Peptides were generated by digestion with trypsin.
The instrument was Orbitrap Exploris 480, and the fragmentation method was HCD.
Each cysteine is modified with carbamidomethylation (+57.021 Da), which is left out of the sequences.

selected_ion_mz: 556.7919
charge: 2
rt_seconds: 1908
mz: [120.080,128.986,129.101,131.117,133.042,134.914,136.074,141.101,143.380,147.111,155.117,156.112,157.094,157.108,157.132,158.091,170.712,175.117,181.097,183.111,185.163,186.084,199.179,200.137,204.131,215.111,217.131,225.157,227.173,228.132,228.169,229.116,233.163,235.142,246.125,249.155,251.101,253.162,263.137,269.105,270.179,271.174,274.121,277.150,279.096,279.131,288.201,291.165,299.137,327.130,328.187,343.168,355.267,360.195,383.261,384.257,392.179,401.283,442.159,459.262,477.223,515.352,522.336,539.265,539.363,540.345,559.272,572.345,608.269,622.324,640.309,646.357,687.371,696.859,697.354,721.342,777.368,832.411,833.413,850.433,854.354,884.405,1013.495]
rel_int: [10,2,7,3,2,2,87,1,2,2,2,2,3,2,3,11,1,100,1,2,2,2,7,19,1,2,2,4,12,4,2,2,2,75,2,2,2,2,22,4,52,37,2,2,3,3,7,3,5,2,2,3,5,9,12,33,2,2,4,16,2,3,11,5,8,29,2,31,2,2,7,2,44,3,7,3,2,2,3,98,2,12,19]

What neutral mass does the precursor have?
1111.569 Da, the result of (m/z minus 1.00728) times 2.

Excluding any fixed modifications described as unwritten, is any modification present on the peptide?
No, none.

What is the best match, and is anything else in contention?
{"VYYDLVNAR": "near certain"}

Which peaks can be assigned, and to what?
mz,ion
136.074,imm. Y
157.108,y1-H2O
158.091,y1-NH3
175.117,y1
186.084,int. NA
229.116,int. DL
235.142,a2
251.101,int. YD-CO
263.137,b2
279.096,int. YD
299.137,int. YY-CO
327.130,int. YY
343.168,y3-NH3
360.195,y3
392.179,int. YDL
442.159,int. YYD
459.262,y4
572.345,y5
687.371,y6
833.413,y7-NH3
850.433,y7
1013.495,y8